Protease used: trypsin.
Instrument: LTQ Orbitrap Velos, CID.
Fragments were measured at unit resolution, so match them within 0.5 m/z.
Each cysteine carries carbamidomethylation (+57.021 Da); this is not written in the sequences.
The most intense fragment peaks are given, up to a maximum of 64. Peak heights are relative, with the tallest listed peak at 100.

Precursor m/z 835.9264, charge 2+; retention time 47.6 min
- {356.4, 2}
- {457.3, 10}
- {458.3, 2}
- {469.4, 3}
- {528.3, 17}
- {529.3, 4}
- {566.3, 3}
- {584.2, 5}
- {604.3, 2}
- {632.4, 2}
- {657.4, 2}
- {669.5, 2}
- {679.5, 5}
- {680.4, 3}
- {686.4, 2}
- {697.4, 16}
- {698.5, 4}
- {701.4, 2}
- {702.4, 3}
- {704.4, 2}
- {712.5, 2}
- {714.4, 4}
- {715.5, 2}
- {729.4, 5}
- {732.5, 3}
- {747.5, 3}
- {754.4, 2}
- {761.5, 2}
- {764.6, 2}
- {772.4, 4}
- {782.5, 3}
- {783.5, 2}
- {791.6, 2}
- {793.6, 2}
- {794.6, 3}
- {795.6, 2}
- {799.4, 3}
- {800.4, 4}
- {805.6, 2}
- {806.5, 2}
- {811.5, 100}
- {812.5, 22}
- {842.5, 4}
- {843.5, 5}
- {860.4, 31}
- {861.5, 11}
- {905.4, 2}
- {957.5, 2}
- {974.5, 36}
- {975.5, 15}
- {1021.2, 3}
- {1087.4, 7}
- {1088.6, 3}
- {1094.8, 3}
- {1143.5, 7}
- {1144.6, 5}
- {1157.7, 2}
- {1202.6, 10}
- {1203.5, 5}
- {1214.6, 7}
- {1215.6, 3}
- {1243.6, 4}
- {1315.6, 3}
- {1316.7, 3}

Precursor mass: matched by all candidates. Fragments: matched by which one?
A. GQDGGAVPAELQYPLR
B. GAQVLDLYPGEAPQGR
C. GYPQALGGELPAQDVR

B (GAQVLDLYPGEAPQGR).

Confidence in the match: 99%
Annotated peaks: y8 = 811.5 | y9 = 974.5 | b8 = 860.4 | y8 M+1 = 812.5 | y5 = 528.3 | b7 = 697.4 | y9 M+1 = 975.5 | b8 M+1 = 861.5 | y11 = 1202.6 | y4 = 457.3 | b11 = 1143.5 | b12 = 1214.6 | b11 M+1 = 1144.6 | b8-NH3 = 843.5 | y11 M+1 = 1203.5 | b6 = 584.2 | b7-H2O = 679.5 | y5 M+1 = 529.3 | b8-H2O = 842.5 | y7 = 714.4 | b7 M+1 = 698.5 | b12 M+1 = 1215.6 | y12 = 1315.6 | b5 = 469.4 | b6-H2O = 566.3 | y12 M+1 = 1316.7 | y6 = 657.4 | y4 M+1 = 458.3 | a7 = 669.5 | y7 M+1 = 715.5